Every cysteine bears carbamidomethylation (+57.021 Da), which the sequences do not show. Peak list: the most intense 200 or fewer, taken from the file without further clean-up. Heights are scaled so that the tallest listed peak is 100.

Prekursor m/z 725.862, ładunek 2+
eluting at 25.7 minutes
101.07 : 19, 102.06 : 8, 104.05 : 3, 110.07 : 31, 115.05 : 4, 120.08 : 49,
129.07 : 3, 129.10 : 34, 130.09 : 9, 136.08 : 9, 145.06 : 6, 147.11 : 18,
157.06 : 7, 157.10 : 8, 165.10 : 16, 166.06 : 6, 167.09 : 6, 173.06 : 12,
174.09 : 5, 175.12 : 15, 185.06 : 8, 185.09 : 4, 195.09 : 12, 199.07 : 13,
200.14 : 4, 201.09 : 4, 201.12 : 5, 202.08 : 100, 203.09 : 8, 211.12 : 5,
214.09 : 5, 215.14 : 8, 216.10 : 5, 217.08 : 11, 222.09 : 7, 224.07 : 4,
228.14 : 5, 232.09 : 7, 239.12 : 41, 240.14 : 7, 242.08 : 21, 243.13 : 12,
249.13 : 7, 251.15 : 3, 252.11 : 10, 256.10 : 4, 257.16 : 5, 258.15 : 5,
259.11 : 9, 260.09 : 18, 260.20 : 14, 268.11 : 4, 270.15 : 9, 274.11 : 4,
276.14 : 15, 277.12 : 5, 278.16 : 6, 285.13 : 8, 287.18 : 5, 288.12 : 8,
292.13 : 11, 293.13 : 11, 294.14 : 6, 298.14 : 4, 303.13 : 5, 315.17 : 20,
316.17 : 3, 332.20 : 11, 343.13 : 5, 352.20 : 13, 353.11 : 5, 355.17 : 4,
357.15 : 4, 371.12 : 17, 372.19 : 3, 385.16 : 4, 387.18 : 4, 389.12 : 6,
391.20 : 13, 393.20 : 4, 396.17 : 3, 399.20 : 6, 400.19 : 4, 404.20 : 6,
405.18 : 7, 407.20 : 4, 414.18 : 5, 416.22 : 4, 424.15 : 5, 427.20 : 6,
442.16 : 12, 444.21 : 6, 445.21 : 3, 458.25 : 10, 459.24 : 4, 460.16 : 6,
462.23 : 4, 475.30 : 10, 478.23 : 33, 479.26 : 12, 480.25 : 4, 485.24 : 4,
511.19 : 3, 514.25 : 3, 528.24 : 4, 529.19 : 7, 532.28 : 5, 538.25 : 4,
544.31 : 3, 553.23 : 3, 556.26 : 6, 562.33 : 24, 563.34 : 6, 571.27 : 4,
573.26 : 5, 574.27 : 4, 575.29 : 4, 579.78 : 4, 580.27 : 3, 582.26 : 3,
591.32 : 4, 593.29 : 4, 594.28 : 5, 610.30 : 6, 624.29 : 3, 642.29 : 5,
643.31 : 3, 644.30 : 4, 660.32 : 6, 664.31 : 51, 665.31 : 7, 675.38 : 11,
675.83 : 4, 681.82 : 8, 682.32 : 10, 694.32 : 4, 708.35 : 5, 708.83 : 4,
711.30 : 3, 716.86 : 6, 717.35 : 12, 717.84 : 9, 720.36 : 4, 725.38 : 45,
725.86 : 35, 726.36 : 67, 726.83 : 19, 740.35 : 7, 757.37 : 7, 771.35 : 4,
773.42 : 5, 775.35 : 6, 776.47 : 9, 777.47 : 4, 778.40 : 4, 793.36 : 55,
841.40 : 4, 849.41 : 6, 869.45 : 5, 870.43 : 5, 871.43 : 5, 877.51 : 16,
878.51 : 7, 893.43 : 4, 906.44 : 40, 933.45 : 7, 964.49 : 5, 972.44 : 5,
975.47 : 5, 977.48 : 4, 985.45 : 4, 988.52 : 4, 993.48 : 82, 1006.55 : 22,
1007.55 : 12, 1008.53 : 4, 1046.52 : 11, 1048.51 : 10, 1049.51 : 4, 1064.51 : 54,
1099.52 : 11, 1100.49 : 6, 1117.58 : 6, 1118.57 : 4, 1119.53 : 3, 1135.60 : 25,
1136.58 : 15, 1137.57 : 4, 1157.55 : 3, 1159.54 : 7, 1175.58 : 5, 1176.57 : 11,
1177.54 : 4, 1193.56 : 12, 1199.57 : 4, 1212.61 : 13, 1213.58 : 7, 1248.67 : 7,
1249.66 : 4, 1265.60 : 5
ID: THLNNNFMFGQK (75%) / something else (25%)
Observed mass: 1449.709 Da
Annotation: {"147.11": "y1", "332.20": "y3", "479.26": "y4", "610.30": "y5", "757.37": "y6", "871.43": "y7", "985.45": "y8", "1099.52": "y9", "1212.61": "y10", "239.12": "b2", "352.20": "b3", "694.32": "b6", "841.40": "b7", "972.44": "b8", "1119.53": "b9", "129.10": "y1-H2O", "130.09": "y1-NH3", "257.16": "y2-H2O", "258.15": "y2-NH3", "315.17": "y3-NH3", "740.35": "y6-NH3", "644.30": "b11-NH3^2", "211.12": "a2", "717.35": "precursor-NH3^2", "725.86": "precursor^2", "101.07": "immonium Q", "104.05": "immonium M", "110.07": "immonium H", "120.08": "immonium F", "316.17": "y3-NH3 13C"}

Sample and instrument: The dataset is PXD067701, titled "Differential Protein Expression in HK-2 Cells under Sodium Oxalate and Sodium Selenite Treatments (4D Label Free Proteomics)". The sample was prepared from Homo sapiens. Sample conditions: strain: HK-2; material: cells. For digestion, trypsin was used. Fragmentation: HCD; instrument: Q Exactive.